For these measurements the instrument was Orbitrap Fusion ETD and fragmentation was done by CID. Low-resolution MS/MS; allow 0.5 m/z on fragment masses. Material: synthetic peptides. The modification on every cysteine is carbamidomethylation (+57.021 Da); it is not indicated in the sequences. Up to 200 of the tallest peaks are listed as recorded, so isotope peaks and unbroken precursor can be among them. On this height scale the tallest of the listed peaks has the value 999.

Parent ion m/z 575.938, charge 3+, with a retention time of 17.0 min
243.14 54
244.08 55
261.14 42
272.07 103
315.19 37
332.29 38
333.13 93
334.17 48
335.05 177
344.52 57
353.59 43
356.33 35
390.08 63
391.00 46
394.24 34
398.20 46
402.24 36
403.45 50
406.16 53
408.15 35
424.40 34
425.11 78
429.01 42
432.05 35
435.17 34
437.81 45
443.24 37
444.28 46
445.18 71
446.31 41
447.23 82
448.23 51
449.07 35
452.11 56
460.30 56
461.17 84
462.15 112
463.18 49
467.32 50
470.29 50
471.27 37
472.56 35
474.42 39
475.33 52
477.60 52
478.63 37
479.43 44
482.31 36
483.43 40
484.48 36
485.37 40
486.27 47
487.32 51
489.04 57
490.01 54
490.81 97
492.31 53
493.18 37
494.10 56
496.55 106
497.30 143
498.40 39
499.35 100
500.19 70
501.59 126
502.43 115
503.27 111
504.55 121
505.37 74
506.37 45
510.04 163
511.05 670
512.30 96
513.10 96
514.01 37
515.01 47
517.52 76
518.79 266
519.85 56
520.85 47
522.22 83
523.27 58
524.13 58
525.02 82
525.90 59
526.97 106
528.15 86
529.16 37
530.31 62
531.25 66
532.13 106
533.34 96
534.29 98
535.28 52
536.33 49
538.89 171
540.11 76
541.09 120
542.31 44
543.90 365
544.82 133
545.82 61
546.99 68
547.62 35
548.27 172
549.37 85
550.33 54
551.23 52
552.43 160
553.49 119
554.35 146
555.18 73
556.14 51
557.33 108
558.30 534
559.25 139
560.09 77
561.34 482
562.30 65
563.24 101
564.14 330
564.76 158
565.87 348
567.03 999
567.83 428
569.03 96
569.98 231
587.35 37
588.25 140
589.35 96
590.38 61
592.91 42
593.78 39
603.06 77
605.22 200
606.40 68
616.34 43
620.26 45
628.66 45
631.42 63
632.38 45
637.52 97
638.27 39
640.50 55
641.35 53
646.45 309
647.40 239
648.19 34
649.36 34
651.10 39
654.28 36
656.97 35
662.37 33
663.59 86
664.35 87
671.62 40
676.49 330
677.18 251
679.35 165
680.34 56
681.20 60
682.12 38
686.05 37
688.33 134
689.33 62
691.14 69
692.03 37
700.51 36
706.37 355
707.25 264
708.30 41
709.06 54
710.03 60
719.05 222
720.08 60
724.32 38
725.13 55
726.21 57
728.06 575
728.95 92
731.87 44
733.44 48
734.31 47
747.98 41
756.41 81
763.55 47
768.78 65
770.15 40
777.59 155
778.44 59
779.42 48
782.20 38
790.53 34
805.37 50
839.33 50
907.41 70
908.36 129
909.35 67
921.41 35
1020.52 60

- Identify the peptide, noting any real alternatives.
  GDVYSQRDVTGTGENK
Probability: 0.99

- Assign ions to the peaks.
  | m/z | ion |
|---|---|
| 261.14 | y(2) |
| 272.07 | b(3) |
| 435.17 | b(4) |
| 447.23 | y(4) |
| 461.17 | b(8)^2+ or y(9)^2+ |
| 511.05 | b(9)^2+ |
| 522.22 | b(5) |
| 538.89 | y(10)^2+ |
| 548.27 | y(5) |
| 561.34 | b(10)^2+ |
| 588.25 | y(6)-17 |
| 605.22 | y(6) |
| 606.40 | y(6) 13C |
| 646.45 | y(12)^2+ |
| 688.33 | y(7)-18 |
| 706.37 | y(7) |
| 728.06 | y(13)^2+ |
| 777.59 | y(14)^2+ |
| 805.37 | y(8) |
| 921.41 | b(8) |
| 1020.52 | b(9) |

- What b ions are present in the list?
  b3, b4, b5, b8, b9 and b10.

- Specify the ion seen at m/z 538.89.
  Peak m/z 538.89 -> y(10)^2+: the last 10 residues (RDVTGTGENK), charge 2+.